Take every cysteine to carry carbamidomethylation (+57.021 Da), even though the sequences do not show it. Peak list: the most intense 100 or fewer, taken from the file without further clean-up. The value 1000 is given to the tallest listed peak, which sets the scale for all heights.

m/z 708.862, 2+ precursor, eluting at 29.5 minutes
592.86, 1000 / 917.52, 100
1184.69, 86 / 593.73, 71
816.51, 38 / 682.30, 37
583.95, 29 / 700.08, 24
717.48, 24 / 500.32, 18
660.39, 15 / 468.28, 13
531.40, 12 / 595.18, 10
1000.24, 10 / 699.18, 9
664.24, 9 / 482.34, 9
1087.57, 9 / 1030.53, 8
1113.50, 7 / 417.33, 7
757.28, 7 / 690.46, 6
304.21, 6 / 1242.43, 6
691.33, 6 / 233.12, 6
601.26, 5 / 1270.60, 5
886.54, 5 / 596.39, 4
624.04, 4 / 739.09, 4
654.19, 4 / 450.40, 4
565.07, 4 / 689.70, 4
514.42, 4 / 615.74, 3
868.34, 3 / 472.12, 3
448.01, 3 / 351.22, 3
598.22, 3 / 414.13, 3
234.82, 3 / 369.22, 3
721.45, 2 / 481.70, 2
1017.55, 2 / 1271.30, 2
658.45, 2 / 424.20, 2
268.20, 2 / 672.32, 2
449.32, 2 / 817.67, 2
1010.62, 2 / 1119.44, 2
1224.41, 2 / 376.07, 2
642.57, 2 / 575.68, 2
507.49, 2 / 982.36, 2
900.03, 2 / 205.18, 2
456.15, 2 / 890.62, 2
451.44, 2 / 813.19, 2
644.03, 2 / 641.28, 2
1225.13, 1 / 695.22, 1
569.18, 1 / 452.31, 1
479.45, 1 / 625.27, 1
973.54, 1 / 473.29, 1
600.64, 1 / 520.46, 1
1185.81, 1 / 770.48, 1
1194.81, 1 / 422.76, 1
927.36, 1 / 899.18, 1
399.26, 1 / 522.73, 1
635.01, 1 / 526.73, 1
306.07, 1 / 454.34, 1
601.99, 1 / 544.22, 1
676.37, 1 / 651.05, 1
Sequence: TMPGITVGENIER
Chance of being right: 99%
Not ruled out: none close
PTMs: none
Theoretical neutral mass: 1415.7079 Da
Share of listed intensity explained: 77%
Cleavages seen: 4 of 12
Species: Anaerotignum neopropionicum
Observed mass: 1415.709 Da
Stretches of unproven order: T1-M2, P3-I5, G8-R13
Fragment matches:
583.95	y11-H2O++
592.86	y11++
682.30	b7-H2O+
700.08	parent-H2O++
717.48	y6+
816.51	y7+
817.67	y7+ isotope
917.52	y8+
1184.69	y11+
1185.81	y11+ isotope

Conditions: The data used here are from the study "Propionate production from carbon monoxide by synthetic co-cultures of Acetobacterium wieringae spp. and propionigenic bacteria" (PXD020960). Organisms in this study: Acetobacterium wieringae and Anaerotignum neopropionicum DSM 3847. Recorded for this sample: strain: Acetobacterium wieringae strain JM + Anaerotignum neopropionicum DSM 3847; material: cell pellet; treatment: carbon monoxide with 20 mM acetate; medium: basal medium with 1 mM formate, 0.1 g/L yeast extract, 20 mM acetate, CO/N2/CO2 (50:30:20) headspace; time: day 15; extract: SDS lysate, in-gel trypsin digest; fraction: gel slice 3. Proteins were cut into peptides with trypsin. Acquisition details: instrument LTQ Orbitrap, fragmentation CID. Low-resolution MS/MS; allow 0.5 m/z on fragment masses.